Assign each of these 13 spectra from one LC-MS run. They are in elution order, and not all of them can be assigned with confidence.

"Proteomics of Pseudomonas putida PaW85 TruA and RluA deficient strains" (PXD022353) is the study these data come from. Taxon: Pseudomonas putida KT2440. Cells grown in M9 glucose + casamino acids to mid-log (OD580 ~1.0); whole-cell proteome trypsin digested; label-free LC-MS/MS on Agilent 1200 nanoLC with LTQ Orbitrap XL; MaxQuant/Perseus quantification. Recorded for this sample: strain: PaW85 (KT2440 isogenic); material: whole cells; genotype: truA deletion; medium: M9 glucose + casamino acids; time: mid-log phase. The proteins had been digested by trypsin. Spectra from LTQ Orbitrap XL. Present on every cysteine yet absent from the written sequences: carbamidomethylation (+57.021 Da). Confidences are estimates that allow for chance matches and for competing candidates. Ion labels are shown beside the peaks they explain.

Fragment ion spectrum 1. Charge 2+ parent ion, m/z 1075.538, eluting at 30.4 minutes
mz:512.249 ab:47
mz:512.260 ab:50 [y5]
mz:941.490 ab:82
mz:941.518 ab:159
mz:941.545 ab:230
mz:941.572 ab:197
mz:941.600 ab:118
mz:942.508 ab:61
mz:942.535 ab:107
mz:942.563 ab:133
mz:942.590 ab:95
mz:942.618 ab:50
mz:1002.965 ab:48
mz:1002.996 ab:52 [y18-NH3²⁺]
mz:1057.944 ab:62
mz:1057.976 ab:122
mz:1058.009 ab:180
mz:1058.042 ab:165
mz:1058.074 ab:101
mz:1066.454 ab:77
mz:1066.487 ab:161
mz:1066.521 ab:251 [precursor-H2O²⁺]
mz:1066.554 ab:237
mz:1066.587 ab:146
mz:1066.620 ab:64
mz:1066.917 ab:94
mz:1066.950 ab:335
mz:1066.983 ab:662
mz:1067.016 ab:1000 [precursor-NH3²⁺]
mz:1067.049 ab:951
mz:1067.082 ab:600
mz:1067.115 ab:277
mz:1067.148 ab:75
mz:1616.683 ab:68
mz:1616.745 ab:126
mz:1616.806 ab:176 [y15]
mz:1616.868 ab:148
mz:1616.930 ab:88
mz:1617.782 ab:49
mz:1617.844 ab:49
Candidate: QYKNPHNGEVIETKGGNHK
Confidence: about even

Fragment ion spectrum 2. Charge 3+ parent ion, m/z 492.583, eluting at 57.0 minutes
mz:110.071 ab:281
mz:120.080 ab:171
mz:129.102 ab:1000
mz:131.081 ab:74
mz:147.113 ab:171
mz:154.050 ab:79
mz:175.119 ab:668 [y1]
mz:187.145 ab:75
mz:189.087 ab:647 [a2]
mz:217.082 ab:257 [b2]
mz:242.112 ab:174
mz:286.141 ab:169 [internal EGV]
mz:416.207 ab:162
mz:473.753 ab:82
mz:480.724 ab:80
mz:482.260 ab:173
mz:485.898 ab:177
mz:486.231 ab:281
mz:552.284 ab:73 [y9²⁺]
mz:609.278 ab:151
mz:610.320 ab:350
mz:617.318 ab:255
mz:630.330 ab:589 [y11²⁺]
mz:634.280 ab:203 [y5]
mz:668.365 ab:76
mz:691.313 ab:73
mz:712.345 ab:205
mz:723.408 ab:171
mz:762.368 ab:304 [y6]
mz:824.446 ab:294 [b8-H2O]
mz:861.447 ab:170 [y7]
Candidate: SEGVEIVKSDEQR
Confidence: almost certain
Formula: C60H102N18O25
Calculated monoisotopic mass: 1474.7264 Da
Matched intensity: 44%
Bonds covered: 6 of 12
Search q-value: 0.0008
Protein match: UPF0313 protein PP_4872 (PP_4872, Q88DF3)
Protein positions: 624-636
Organism: Pseudomonas putida

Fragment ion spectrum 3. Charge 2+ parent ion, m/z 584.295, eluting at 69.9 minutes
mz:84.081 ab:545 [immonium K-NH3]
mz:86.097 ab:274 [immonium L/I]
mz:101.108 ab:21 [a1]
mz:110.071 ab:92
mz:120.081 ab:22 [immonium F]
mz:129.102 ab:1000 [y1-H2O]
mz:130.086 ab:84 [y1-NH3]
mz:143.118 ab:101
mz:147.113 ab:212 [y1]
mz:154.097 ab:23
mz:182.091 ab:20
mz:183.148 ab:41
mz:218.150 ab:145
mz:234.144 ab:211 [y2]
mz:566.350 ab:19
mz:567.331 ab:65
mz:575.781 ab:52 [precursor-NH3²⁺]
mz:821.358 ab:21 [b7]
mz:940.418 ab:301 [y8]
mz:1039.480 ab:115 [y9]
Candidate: KVGCDNFLSK
Confidence: almost certain
Formula: C50H82N14O16S
Calculated monoisotopic mass: 1166.5754 Da
Matched intensity: 85%
Bonds covered: 5 of 9
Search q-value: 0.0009
Protein match: CheV-like chemotaxis protein (PP_2128, Q88L09)
Protein positions: 281-290
Organism: Pseudomonas putida

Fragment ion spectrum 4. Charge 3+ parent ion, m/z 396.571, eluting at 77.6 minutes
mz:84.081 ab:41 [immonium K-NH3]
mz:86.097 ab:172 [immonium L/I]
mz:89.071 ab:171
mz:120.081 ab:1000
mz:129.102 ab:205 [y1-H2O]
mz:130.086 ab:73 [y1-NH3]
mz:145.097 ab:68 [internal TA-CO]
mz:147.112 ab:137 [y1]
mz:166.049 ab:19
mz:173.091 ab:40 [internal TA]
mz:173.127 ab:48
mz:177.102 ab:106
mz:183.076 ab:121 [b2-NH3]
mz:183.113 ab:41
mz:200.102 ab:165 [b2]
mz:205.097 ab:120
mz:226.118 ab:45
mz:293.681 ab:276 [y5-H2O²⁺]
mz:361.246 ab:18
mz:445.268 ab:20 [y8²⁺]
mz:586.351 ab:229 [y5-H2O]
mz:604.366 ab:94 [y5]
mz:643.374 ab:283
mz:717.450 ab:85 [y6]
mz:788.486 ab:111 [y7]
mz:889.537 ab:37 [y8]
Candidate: AQVTALDTLKK
Confidence: almost certain
Formula: C52H94N14O17
Calculated monoisotopic mass: 1186.6921 Da
Matched intensity: 50%
Bonds covered: 6 of 10
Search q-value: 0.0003
Protein match: Imelysin-like domain-containing protein (PP_0909, Q88PE1)
Protein positions: 214-224
Organism: Pseudomonas putida

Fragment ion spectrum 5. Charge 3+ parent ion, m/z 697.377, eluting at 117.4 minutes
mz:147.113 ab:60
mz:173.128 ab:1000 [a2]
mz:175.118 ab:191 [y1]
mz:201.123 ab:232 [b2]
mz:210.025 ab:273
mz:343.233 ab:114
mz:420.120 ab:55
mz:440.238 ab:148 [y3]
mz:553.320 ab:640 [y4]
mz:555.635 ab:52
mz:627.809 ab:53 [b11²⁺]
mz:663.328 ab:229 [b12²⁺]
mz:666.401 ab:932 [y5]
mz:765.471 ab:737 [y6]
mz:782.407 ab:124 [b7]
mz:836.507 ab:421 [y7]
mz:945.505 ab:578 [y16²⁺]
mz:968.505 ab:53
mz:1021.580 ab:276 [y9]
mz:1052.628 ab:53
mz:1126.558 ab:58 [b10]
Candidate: SLAERPQWTGQAVIIQHR
Confidence: almost certain
Formula: C92H148N30O26
Calculated monoisotopic mass: 2089.1181 Da
Matched intensity: 89%
Bonds covered: 10 of 17
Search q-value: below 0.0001
Protein match: S-adenosylmethionine-dependent methyltransferase domain-containing protein (PP_4306, Q88EZ4)
Protein positions: 81-98
Organism: Pseudomonas putida

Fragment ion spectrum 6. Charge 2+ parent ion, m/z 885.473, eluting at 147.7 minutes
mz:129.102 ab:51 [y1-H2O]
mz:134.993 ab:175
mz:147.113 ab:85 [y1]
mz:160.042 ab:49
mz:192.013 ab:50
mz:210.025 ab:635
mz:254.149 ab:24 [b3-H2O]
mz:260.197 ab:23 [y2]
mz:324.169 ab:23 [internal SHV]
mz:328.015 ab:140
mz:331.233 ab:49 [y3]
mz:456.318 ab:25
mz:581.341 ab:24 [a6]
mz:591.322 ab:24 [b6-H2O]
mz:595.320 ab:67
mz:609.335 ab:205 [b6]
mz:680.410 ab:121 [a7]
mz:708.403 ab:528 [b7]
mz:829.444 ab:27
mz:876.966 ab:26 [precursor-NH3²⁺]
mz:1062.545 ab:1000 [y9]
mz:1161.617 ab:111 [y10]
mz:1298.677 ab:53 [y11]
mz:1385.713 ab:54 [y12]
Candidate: ITGISHVPYNDLEALK
Confidence: highly likely
Formula: C80H128N20O25
Calculated monoisotopic mass: 1768.9359 Da
Matched intensity: 67%
Bonds covered: 7 of 15
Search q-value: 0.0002
Protein match: Acetylornithine aminotransferase (argD, P59319)
Protein positions: 165-180
Organism: Pseudomonas putida

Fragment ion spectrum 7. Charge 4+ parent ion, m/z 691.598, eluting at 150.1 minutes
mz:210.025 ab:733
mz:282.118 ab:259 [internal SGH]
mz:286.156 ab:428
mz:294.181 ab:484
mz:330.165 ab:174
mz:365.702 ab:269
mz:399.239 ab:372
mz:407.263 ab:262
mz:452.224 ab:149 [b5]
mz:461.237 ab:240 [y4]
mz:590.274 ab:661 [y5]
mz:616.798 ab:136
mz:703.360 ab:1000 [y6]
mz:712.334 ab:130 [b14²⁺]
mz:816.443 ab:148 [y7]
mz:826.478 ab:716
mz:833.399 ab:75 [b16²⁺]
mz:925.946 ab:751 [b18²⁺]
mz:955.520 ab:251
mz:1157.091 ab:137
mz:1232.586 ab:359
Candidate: AVSGHPVGAYFEAHIEQGPILEDQAK
Confidence: highly likely
Formula: C124H187N33O39
Calculated monoisotopic mass: 2762.3664 Da
Matched intensity: 44%
Bonds covered: 8 of 25
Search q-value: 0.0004
Protein match: N-carbamoyl-beta-alanine amidohydrolase/allantoine amidohydrolase 2 (hyuC, Q88FQ3)
Protein positions: 186-211
Organism: Pseudomonas putida

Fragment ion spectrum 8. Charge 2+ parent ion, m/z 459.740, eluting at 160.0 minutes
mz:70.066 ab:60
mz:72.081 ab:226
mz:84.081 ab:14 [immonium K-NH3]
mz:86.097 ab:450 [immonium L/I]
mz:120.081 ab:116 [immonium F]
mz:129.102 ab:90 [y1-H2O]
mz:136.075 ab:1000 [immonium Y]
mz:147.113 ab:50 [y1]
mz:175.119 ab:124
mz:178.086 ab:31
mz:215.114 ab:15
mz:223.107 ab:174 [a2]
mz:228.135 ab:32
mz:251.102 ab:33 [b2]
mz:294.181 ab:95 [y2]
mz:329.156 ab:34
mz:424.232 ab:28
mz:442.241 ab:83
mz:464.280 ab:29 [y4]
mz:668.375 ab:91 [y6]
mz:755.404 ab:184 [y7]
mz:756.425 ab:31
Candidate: YSGFGLFK
Confidence: almost certain
Formula: C46H63N9O11
Calculated monoisotopic mass: 917.4647 Da
Matched intensity: 78%
Bonds covered: 5 of 7
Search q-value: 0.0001
Protein match: Sarcosine oxidase subunit beta (soxB, Q88R11)
Protein positions: 4-11
Organism: Pseudomonas putida

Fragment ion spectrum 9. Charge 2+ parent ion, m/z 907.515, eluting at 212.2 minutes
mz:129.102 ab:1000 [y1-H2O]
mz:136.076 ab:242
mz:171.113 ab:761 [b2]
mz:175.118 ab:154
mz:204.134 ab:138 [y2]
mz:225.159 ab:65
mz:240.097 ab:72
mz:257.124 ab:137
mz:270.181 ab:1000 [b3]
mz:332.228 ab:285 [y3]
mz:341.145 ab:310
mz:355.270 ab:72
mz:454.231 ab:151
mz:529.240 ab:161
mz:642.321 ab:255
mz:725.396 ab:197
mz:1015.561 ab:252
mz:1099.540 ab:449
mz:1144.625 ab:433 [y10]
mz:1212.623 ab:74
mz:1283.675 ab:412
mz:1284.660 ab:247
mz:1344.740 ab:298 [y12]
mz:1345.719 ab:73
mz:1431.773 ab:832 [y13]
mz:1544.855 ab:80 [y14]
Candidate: VAVISSLENIEDIVKGK
Confidence: almost certain
Formula: C80H140N20O27
Calculated monoisotopic mass: 1813.0197 Da
Matched intensity: 59%
Bonds covered: 7 of 16
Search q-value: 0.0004
Protein match: Carbamate kinase (arcC, Q88P54)
Protein positions: 278-294
Organism: Pseudomonas putida

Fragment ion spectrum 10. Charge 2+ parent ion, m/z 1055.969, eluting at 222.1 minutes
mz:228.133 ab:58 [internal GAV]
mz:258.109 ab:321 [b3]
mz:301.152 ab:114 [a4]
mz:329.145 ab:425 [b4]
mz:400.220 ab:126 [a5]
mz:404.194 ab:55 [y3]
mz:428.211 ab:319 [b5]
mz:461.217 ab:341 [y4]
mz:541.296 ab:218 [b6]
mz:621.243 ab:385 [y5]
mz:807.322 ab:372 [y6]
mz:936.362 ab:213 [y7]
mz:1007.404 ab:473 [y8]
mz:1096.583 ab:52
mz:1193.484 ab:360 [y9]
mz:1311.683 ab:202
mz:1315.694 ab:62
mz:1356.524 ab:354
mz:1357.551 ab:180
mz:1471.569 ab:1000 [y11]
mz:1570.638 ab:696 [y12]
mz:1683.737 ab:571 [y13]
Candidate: AEGAVLVDYWAEWCGPCK
Confidence: almost certain
Formula: C95H135N23O28S2
Calculated monoisotopic mass: 2109.9288 Da
Matched intensity: 88%
Bonds covered: 12 of 17
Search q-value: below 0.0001
Protein match: Thioredoxin (trxA, Q88CG6)
Protein positions: 21-38
Organism: Pseudomonas putida

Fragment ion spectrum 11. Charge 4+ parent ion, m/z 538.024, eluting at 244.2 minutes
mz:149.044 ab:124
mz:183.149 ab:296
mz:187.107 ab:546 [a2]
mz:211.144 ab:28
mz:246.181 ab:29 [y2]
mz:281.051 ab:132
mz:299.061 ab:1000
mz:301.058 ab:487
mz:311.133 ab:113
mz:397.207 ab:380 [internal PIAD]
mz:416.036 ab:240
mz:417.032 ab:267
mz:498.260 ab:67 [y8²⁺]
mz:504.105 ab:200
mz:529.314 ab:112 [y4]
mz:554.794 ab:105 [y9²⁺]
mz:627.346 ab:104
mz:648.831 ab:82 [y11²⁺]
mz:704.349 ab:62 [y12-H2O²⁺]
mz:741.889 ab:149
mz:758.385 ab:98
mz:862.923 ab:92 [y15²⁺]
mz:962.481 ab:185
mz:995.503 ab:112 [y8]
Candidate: DVPIADIEGMISQHNPWVK
Confidence: about even
Alternative assignments: DVPLADIEGMISQHNPWVK, about even
Leucine and isoleucine cannot be told apart here.

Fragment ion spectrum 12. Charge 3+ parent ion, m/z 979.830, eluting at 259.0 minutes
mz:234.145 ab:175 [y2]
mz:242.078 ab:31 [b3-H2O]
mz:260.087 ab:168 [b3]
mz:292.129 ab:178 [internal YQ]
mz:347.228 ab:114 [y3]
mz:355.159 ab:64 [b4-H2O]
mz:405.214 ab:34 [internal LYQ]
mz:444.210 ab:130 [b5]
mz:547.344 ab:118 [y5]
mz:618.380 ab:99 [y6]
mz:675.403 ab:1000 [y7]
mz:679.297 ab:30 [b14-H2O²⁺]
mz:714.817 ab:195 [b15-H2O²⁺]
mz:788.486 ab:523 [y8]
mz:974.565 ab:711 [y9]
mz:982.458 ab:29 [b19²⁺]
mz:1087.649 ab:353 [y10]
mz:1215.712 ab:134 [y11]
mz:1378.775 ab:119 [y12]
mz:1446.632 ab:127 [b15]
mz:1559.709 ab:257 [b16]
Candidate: DGSLAMGDAFHTATALYQLWLGASLLSK
Confidence: highly likely
Formula: C133H205N33O40S
Calculated monoisotopic mass: 2936.4742 Da
Matched intensity: 100%
Bonds covered: 13 of 27
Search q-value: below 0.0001
Protein match: Transcriptional regulator, TetR family (PP_2475, Q88K18)
Protein positions: 146-173
Organism: Pseudomonas putida

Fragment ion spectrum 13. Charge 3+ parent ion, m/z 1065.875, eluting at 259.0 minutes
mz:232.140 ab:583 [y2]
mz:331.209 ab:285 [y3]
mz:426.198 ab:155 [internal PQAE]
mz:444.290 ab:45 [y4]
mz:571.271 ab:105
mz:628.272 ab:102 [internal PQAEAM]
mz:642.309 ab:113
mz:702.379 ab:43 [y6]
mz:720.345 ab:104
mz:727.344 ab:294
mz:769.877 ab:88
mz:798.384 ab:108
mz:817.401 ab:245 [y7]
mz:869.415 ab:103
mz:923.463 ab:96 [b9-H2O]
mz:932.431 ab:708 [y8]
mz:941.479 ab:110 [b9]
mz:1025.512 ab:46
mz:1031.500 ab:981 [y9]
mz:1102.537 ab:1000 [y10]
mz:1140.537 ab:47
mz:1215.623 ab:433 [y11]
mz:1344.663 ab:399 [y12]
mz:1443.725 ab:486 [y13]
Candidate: TIPQAEAMVAAGVDIDAVVEIAVDDEEIVGR
Confidence: highly likely
Formula: C137H227N35O50S
Calculated monoisotopic mass: 3194.6017 Da
Matched intensity: 85%
Bonds covered: 12 of 30
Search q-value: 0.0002
Protein match: Adenylate kinase (adk, P0A136)
Protein positions: 89-119
Organism: Pseudomonas putida